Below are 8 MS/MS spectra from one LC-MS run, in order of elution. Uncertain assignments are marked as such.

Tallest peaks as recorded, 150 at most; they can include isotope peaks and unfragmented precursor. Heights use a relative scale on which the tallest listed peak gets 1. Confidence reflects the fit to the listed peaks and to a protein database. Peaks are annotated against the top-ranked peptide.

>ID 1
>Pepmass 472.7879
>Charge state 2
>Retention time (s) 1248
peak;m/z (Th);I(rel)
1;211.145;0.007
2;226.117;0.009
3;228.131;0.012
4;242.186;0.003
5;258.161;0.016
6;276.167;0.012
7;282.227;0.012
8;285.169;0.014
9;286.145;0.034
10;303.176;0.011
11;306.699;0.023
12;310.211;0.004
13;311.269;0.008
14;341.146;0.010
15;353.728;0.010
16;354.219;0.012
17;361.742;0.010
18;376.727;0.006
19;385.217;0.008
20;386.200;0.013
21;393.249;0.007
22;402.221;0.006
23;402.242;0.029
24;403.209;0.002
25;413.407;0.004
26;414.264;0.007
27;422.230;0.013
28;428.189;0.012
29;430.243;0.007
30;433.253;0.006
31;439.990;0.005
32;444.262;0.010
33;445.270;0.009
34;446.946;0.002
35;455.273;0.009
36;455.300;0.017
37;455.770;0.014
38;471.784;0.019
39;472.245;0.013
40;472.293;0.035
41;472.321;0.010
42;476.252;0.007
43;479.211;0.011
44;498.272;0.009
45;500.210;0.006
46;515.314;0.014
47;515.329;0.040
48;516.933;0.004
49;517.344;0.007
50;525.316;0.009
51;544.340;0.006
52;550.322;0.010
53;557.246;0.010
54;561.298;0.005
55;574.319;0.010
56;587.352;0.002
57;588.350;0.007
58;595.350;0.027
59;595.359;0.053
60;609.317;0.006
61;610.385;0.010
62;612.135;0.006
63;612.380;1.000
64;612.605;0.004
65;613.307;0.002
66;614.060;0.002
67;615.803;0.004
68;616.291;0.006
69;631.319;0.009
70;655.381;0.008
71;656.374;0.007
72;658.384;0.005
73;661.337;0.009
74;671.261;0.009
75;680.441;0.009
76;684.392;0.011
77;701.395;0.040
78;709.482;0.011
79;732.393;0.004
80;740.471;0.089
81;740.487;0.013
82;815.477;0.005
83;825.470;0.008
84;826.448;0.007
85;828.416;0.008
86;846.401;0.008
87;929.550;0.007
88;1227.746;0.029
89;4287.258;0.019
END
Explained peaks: y2 +QR 303.176 | y3 +V 402.242 | y4 +I 515.329 | y5 +P 612.380 | y5^2 306.699 | y6 +K 740.471 | b4 430.243 | y2-NH3 286.145 | y3-NH3 385.217 | y5-NH3 595.359 | b5-H2O 525.316 | b7-H2O^2 376.727 | int FK 276.167 | int PIV 310.211
Best hit: GFKPIVQR, probability 0.99
Molecular formula: C44H73N13O10
Mass error: +1.0 ppm
Explained intensity: 64%
Bonds covered: 5 of 7
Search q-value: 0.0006
Protein match: TonB-dependent receptor, plug (Fjoh_0928, A5FLE9)
Observed mass: 943.561 Da
Specificity: one end was not made by the enzyme
Order taken from the database: G1-F2, Q7-R8

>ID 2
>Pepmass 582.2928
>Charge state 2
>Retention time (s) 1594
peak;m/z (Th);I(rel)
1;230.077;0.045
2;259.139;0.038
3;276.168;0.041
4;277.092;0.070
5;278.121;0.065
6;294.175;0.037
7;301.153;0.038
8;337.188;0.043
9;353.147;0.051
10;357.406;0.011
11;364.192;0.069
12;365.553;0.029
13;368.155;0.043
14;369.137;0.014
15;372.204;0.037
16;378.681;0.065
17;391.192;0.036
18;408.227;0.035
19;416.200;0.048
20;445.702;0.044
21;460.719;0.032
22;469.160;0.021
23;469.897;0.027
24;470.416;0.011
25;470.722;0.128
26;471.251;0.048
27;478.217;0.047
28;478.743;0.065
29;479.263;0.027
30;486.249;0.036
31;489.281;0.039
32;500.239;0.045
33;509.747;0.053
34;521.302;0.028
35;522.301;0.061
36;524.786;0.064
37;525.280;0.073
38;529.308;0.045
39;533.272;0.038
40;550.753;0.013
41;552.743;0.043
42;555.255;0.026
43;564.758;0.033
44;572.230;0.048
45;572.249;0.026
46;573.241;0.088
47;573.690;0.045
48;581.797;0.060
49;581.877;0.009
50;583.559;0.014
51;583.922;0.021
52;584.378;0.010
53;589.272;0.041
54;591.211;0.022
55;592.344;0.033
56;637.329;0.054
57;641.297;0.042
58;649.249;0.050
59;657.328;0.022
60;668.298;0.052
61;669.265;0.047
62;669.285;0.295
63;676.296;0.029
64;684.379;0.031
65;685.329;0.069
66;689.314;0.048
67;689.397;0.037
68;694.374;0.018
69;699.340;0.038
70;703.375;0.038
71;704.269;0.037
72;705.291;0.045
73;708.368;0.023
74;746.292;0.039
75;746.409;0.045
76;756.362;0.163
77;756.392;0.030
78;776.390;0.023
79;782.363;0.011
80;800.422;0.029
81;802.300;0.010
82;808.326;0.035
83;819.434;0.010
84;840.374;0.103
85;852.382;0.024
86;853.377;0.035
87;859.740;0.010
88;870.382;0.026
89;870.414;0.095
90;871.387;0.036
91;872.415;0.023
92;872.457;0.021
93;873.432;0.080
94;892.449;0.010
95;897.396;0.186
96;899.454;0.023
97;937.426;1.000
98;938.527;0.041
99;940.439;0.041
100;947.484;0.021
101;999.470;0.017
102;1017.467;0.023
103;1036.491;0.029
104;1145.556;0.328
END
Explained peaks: y2 +FK 294.175 | y3 +N 408.227 | y4 +A 479.263 | y5 +L 592.344 | y8 +GDQ 892.449 | y9^2 +R 524.786 | b5 572.249 | b6 +L 685.329 | b7 +A 756.362 | b7^2 378.681 | b8 +N 870.414 | b9 +F 1017.467 | y3-NH3 391.192 | y6-NH3 703.375 | b6-NH3 668.298 | b8-H2O 852.382 | b8-NH3 853.377 | b9-H2O 999.470 | b9-H2O^2 500.239 | a6 657.328
Best hit: N[Deamidated]RGDQLANFK, probability 0.98
Molecular formula: C49H78N16O17
Mass error: -1.8 ppm
Explained intensity: 16%
Bonds covered: 7 of 9
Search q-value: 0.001
Protein match: GldJ (gldJ, Q8KRM8)
Observed mass: 1162.571 Da
Order taken from the database: G3-Q5

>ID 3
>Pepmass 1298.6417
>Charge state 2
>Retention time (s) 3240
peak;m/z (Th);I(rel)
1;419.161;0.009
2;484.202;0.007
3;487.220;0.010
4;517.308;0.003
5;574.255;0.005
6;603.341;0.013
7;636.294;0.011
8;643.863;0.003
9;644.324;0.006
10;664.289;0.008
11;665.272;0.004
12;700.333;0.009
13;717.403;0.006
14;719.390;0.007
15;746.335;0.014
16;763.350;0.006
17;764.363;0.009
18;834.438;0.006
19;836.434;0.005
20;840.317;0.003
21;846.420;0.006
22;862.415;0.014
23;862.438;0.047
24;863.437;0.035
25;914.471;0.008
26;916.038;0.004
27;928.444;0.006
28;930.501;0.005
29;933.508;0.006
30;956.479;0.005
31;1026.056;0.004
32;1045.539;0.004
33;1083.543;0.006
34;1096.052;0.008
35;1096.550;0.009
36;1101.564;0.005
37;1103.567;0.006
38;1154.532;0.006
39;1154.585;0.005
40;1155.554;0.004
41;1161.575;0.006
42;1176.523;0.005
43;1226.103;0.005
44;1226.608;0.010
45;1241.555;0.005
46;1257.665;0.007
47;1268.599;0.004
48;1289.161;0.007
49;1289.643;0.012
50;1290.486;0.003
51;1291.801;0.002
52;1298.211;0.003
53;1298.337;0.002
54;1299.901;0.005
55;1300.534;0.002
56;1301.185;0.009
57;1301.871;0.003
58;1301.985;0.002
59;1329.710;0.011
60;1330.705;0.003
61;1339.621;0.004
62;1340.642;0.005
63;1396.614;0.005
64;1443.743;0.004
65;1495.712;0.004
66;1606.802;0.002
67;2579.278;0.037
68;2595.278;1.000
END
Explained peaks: y5 603.341 | y8 +NVN 930.501 | y10 +GN 1101.564 | y12 +GV 1257.665 | b6 664.289 | b7 +V 763.350 | b8 +V 862.438 | y10-H2O 1083.543 | b7-NH3 746.335 | a6 636.294 | a8 834.438 | precursor-H2O^2 1289.161 | precursor-NH3^2 1289.643 | precursor 2595.278 | b8 iso1 863.437
Best hit: IYEGSNVVGAYNAGVGNNVNSQIQK with an M+1 precursor, probability 0.35 / IYEGSNVVGAYNAGVGNNVN[Deamidated]SQIQK, probability 0.05 / IYEGSNVVGAYNAGVGN[Deamidated]NVNSQIQK, probability 0.05 / IYEGSNVVGAYNAGVGNN[Deamidated]VNSQIQK, probability 0.05
Observed mass: 2595.269 Da (M+1 peak)

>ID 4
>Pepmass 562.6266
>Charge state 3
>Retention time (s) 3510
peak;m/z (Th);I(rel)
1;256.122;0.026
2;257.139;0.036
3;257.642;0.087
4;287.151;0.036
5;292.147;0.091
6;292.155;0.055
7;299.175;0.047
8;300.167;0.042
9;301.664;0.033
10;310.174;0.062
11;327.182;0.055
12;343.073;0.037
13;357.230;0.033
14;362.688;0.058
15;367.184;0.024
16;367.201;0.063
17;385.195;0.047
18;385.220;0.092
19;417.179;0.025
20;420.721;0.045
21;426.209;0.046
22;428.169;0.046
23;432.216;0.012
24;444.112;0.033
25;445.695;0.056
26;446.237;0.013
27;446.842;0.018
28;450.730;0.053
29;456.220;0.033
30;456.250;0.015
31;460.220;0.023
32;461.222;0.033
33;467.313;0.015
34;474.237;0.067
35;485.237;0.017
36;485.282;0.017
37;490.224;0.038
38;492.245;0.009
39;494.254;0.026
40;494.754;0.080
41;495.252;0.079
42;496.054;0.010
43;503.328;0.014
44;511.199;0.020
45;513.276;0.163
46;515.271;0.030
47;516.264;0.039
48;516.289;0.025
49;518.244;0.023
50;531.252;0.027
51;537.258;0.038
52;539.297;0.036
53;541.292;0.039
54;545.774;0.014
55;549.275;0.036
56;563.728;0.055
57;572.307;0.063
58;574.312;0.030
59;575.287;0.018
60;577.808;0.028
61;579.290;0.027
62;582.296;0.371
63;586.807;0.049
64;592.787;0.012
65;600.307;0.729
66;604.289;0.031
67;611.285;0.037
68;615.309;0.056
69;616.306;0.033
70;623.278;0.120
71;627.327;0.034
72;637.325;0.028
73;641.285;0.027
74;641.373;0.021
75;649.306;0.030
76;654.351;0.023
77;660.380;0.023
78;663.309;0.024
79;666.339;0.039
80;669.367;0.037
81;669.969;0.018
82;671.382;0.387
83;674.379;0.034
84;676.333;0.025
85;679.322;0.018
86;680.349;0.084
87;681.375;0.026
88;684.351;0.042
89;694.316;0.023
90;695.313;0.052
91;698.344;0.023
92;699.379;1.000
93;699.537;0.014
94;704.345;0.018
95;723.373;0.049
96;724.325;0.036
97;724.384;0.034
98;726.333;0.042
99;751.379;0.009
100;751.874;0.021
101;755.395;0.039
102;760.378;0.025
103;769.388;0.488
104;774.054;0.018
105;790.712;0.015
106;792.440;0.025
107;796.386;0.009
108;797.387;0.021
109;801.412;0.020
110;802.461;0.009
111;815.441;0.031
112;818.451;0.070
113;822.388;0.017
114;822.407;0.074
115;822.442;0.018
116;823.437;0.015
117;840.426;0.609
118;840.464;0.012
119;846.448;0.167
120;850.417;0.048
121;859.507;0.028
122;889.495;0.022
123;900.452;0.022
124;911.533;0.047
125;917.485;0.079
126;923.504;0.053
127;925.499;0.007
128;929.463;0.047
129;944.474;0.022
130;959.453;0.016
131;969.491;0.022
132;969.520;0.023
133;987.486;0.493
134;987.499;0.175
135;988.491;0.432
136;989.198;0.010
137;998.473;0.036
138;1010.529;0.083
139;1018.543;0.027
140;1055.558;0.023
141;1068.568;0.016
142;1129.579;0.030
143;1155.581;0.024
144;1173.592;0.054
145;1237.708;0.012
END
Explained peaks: y2 +YK 310.174 | y3 +G 367.201 | y5 +TF 615.309 | y6 +T[Dehydrated] 698.344 | y7 +A 769.388 | y7^2 385.195 | y8 +A 840.426 | y8^2 420.721 | y9 +F 987.499 | y9^2 494.254 | y11 +SV 1173.592 | b3 +REV 385.220 | b4 +Q 513.276 | b4^2 257.139 | b5 +S 600.307 | b6 +V 699.379 | b7 +F 846.448 | b8 +A 917.485 | b11^2 +AT[Dehydrated]T 586.807 | y6-H2O 680.349 | y7-H2O 751.379 | y8-H2O 822.407 | y9-H2O 969.491 | y9-H2O^2 485.237 | y10-H2O 1068.568 | b5-H2O 582.296 | b5-NH3^2 292.147 | b6-H2O 681.375 | b8-NH3 900.452 | b8-NH3^2 450.730 | b11-NH3 1155.581 | b11-H2O^2 577.808 | a3 357.230 | a4 485.282 | a6 671.382 | a7 818.451 | a8 889.495
Best hit: REVQSVFAAT[Dehydrated]TFGYK, probability 0.65 / REVQSVFAATT[Dehydrated]FGYK, probability 0.20
Same sequence; the site is what is uncertain.
Protein match: TonB-linked outer membrane protein, SusC/RagA family (SAMN05444388_10228, A0A1M5IBV6)
Observed mass: 1684.858 Da

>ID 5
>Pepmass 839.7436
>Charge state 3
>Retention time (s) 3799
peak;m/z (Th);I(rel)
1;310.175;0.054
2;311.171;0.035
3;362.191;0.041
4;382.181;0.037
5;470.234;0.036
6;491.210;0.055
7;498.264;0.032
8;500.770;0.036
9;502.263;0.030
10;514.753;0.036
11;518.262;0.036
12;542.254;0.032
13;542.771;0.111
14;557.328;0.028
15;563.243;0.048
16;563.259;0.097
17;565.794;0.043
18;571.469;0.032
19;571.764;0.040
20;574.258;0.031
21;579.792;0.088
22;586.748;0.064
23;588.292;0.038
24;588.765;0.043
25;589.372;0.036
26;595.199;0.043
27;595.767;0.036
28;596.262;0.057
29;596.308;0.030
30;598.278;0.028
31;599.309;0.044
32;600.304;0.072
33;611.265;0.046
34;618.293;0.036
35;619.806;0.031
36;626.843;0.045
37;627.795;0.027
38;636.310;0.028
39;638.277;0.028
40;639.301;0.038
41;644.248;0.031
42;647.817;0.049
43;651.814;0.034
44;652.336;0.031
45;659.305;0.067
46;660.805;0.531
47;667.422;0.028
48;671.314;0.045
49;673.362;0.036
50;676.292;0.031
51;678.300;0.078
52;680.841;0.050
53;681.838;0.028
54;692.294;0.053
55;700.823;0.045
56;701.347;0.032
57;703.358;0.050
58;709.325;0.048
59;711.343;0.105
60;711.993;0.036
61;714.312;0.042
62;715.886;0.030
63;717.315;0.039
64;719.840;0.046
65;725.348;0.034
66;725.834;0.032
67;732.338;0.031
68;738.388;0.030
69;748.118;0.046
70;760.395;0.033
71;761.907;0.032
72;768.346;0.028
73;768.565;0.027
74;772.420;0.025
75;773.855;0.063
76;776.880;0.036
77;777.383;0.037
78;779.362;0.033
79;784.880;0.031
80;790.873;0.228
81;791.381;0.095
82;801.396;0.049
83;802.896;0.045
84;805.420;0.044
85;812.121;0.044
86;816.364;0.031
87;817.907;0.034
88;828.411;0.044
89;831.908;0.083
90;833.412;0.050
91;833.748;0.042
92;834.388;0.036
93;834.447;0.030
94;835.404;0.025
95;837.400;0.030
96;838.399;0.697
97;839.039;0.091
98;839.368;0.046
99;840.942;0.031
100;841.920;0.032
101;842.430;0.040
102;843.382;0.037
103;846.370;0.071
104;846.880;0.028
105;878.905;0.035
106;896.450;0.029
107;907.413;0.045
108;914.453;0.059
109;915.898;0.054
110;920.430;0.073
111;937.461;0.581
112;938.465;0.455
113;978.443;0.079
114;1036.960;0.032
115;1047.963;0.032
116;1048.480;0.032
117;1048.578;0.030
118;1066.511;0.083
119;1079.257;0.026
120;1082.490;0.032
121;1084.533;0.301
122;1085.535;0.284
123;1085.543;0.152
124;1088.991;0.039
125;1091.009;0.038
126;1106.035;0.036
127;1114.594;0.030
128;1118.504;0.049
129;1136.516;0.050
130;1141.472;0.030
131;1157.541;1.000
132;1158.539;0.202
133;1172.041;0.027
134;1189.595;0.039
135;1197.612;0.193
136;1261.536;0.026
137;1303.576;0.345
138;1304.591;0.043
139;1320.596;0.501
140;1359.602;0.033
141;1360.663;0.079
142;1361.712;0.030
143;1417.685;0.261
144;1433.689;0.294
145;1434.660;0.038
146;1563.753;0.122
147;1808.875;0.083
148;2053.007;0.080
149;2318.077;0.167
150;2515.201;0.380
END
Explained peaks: y2 +YK 310.175 | y8 937.461 | y9 +F 1084.533 | y9^2 542.771 | y10 +L 1197.612 | y10^2 599.309 | y11 +Y 1360.663 | y11^2 680.841 | b5 557.328 | b8 +DQN 914.453 | b9^2 +N 514.753 | b10 +E 1157.541 | b11 +Y 1320.596 | b11^2 660.805 | b12 +L 1433.689 | b15 +FVE 1808.875 | y8-NH3 920.430 | y9-H2O 1066.511 | b8-H2O 896.450 | b11-NH3 1303.576 | b14-NH3^2 831.908 | y8 iso1 938.465 | y9 iso1 1085.535 | y9 iso1 1085.543 | b10 iso1 1158.539
Best hit: VTIKDDQNNEYLFVENN[Deamidated]GIYK, probability 0.75 / VTIKDDQNNEYLFVEN[Deamidated]NGIYK, probability 0.15
Same sequence; the site is what is uncertain.
Protein match: Hypothetical lipoprotein (Fjoh_1435, A5FK08)
Observed mass: 2516.209 Da

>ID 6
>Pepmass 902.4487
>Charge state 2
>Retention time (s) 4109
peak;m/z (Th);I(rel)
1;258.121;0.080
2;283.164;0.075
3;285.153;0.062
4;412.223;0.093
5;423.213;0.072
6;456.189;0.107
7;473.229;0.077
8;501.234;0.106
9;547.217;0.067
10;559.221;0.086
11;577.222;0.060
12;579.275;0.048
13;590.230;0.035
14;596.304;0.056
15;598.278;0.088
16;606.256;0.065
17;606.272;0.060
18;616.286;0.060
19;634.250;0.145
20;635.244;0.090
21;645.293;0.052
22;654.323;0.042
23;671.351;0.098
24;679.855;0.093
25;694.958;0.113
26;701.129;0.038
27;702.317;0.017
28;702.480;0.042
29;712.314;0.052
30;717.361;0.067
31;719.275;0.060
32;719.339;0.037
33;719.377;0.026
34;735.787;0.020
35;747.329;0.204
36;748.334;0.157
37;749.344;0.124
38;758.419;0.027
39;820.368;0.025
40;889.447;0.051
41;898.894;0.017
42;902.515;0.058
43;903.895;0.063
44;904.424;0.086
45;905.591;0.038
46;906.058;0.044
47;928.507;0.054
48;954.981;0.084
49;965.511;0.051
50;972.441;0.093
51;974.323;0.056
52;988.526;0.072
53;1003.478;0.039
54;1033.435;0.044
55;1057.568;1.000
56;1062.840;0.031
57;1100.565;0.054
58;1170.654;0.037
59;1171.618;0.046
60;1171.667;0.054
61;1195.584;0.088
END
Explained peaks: y6 606.272 | y7 +I 719.377 | y11 1057.568 | y12 +I 1170.654 | y14^2 +MG 679.855 | b6 577.222 | b7 +G 634.250 | b8 +I 747.329 | b11 +PGA 972.441 | y14-NH3^2 671.351 | b6-H2O 559.221 | a7 606.256 | a8 719.339 | b8 iso1 748.334 | b8 iso2 749.344
Best hit: VDSSGMGIPGAIIASSDAR, probability 0.85
Molecular formula: C74H126N22O28S
Mass error: -0.2 ppm
Explained intensity: 46%
Bonds covered: 7 of 18
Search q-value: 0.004
Observed mass: 1802.883 Da
Specificity: one end was not made by the enzyme
Order taken from the database: V1-G5, P9-A11, A14-R19

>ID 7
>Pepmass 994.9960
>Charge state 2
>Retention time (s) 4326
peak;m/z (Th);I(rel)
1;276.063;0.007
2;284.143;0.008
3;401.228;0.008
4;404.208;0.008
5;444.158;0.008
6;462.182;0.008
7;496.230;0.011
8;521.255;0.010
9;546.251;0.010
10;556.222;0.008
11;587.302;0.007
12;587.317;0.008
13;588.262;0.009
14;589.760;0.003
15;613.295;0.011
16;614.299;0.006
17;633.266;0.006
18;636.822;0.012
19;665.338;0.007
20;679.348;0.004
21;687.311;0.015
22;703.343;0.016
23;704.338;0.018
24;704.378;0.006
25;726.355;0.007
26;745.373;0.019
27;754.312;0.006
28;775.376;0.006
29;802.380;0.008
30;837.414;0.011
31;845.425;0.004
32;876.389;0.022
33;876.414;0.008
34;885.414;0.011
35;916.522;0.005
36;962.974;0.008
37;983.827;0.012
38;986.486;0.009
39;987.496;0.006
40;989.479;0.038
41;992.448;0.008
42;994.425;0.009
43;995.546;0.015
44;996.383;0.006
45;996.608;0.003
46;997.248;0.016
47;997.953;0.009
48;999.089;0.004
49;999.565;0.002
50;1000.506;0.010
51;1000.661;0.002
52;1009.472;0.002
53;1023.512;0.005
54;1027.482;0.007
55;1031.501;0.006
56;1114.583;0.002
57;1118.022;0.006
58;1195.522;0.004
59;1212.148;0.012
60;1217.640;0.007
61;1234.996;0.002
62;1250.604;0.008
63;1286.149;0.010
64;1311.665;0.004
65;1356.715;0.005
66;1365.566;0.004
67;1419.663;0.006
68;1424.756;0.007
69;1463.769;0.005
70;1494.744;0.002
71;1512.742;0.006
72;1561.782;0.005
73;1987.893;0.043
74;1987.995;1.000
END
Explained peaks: y3 +QEK 404.208 | y6 +PMA 703.343 | y9 +PTV 1000.506 | y12 +DKI 1356.715 | b2 +C[Carbamidomethyl]N[Deamidated] 276.063 | b5 +LML 633.266 | b7 +DK 876.389 | b8 +I 989.479 | precursor-NH3^2 986.486
Best hit: C[Carbamidomethyl]N[Deamidated]LMLDKIPTVPMAQEK, probability 0.50
Observed mass: 1987.977 Da

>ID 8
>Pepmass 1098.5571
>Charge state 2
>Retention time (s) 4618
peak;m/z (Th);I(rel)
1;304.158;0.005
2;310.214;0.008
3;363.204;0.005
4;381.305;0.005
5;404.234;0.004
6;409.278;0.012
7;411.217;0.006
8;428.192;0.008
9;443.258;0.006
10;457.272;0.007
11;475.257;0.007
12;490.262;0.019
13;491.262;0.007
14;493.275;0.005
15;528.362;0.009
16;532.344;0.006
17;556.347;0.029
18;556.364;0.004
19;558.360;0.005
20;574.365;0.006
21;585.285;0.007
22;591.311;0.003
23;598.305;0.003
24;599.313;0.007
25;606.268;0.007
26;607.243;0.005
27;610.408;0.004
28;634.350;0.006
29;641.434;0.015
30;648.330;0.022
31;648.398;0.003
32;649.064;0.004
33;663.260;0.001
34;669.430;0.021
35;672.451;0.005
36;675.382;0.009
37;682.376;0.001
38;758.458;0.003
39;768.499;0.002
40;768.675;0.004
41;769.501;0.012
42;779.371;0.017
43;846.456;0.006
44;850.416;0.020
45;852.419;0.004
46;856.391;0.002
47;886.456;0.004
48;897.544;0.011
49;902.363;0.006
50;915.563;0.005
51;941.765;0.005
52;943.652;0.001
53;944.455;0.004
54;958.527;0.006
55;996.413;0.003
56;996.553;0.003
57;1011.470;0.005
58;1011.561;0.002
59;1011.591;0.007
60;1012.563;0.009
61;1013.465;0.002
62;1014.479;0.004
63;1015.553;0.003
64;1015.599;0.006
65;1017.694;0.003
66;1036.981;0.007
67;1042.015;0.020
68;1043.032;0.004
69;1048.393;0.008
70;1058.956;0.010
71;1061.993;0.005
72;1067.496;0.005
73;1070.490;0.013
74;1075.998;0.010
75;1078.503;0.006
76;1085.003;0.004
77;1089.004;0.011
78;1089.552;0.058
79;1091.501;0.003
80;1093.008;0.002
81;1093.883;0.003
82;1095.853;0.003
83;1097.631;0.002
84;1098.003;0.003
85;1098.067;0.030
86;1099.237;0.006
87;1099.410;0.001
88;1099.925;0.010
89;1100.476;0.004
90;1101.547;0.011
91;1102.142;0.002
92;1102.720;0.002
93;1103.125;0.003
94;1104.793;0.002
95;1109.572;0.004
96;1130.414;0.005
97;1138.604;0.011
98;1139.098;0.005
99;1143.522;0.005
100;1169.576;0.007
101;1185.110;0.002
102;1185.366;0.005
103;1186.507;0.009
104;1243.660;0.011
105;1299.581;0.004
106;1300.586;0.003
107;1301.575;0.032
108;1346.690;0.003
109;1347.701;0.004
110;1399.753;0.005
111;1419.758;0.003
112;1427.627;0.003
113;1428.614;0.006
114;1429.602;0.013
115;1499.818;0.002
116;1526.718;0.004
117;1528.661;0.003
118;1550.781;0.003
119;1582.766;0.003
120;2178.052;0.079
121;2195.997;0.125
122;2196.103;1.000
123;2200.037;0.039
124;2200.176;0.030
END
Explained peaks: y2 +ER 304.158 | y4 +SV 490.262 | y5 +T 591.311 | y6 +G 648.330 | y7 +M 779.371 | y8 +A 850.416 | y9 +Y 1013.465 | y10 +G 1070.490 | y12 +NN[Deamidated] 1299.581 | y13 +E 1428.614 | y19^2 1042.015 | b3 +LPV 310.214 | b4 +V 409.278 | b5 +F 556.347 | b6 +I 669.430 | b7 +V 768.499 | b8 +E 897.544 | b9 +N 1011.591 | b12 +N[Deamidated]GY 1346.690 | b10-NH3 1109.572 | a6 641.434 | precursor-H2O^2 1089.552 | precursor 2196.103 | y4 iso1 491.262 | y12 iso1 1300.586 | b12 iso1 1347.701
Best hit: LPVVFIVENN[Deamidated]GYAMGTSVER, probability 0.75 / LPVVFIVEN[Deamidated]NGYAMGTSVER, probability 0.15
Same sequence; the site is what is uncertain.
Protein match: Pyruvate dehydrogenase E1 component subunit alpha (pdhA, A0A1M5GET3)
Observed mass: 2195.100 Da

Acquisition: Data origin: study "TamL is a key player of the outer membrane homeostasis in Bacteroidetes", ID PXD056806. Source species: Flavobacterium johnsoniae. Conditions of this sample: medium: CYE medium. The protease here was trypsin. The mass spectrometer used for acquisition was timsTOF Pro.